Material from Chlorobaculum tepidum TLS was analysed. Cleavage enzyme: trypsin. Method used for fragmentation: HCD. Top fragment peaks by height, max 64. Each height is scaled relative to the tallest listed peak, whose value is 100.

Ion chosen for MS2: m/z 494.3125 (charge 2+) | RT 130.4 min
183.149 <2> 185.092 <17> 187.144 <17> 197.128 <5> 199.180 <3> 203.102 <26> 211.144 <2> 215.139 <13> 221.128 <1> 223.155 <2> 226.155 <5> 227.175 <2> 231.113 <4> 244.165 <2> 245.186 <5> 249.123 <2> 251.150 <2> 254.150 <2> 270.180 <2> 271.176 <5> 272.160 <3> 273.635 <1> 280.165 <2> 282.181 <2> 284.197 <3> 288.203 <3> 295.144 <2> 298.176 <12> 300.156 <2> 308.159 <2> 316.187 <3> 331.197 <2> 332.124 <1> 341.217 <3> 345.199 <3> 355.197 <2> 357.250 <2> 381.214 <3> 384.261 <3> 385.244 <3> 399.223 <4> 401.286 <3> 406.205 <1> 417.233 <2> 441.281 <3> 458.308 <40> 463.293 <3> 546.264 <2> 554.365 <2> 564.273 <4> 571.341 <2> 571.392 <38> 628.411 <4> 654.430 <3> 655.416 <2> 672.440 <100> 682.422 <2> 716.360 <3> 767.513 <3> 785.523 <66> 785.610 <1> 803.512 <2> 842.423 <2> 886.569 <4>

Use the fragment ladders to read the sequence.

Since the precursor at m/z 494.3125 has charge 2+, its neutral mass is 986.610 Da.

y series read C-terminus first; origin at water plus a proton (19.018):
y2 288.203: +269.185 = a gap consistent with L/I + R
y3 401.286: +113.083 = L/I
y4 458.308: +57.022 = G
y5 571.392: +113.084 = L/I
y6 672.440: +101.048 = T
y7 785.523: +113.083 = L/I
y8 886.569: +101.046 = T
The last y ion falls 101.05 short of MH+, which corresponds to T

Start at 1.007 (a proton) and follow the b series from the N-terminus:
b2 203.102: +202.095 = a gap consistent with A + M, or C + V, or T + T
b3 316.187: +113.085 = L/I
b4 417.233: +101.046 = T

Combined: TTLTLGL[269.185 Da]. These steps give only the mass of each gap. Each L may be isoleucine.

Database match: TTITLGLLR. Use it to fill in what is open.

- LR: calculated 269.185, observed 269.185
Peptide mass: 986.612 Da (calculated).

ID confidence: 0.99
Peaks accounted for:
185.092 → b2-H2O
187.144 → TI-CO internal
197.128 → TI-H2O internal
199.180 → LL-CO internal
203.102 → b2
215.139 → TI internal
227.175 → LL internal
254.150 → TLG-H2O internal
271.176 → y2-NH3
272.160 → TLG internal
284.197 → LGL internal
288.203 → y2
298.176 → b3-H2O
316.187 → b3
384.261 → y3-NH3
385.244 → ITLG internal
399.223 → b4-H2O
401.286 → y3
417.233 → b4
441.281 → y4-NH3
458.308 → y4
554.365 → y5-NH3
571.392 → y5
654.430 → y6-H2O
655.416 → y6-NH3
672.440 → y6
767.513 → y7-H2O
785.523 → y7
886.569 → y8